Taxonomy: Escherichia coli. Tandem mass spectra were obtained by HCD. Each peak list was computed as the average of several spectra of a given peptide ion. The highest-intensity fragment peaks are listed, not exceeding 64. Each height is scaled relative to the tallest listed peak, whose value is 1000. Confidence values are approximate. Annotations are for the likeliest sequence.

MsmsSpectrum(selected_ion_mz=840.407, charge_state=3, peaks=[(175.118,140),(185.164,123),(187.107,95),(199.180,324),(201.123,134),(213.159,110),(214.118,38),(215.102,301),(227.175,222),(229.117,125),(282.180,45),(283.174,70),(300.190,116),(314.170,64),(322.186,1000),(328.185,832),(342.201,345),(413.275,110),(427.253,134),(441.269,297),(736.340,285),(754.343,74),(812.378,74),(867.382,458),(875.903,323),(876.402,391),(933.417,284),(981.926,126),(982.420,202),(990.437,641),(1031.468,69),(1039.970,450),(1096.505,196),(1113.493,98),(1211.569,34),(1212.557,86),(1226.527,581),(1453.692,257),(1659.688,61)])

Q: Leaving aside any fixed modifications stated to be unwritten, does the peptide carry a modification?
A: Yes, specifically deamidation on N7.

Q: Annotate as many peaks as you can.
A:
175.118: y1 +R
322.186: y2 +F
736.340: y6
867.382: y7 +M
1226.527: y10 +PFD
875.903: y17++
933.417: y18++ +N[Deamidated]
990.437: y19++ +N
1039.970: y20++ +V
1096.505: y21++ +L
215.102: b2 +VD
328.185: b3 +I
441.269: b4 +L
981.926: y19-NH3++
187.107: a2
300.190: a3
413.275: a4
185.164: LV-CO internal
199.180: IL-CO internal
201.123: DI-CO internal
213.159: LV internal
214.118: VN internal
227.175: IL internal
229.117: DI internal
283.174: GPK internal
342.201: DIL internal
876.402: y17++ isotope
982.420: y19-NH3++ isotope

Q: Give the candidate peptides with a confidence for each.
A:
- VDILVNN[Deamidated]AGGGGPKPFDMPMADFR (probable, 90%)
- VDILVN[Deamidated]NAGGGGPKPFDMPMADFR (unlikely, 5%)
The fragments leave the site open.

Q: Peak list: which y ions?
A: y1, y2, y6, y7, y10, y17, y18, y19, y20 and y21.

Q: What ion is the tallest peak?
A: mz=322.186; ion=y2; description=the last 2 residues (FR), charge 1+

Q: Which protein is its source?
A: 7alpha-hydroxysteroid dehydrogenase (hdhA, P0AET8), residues 89 to 112.

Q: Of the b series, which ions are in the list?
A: b2, b3 and b4.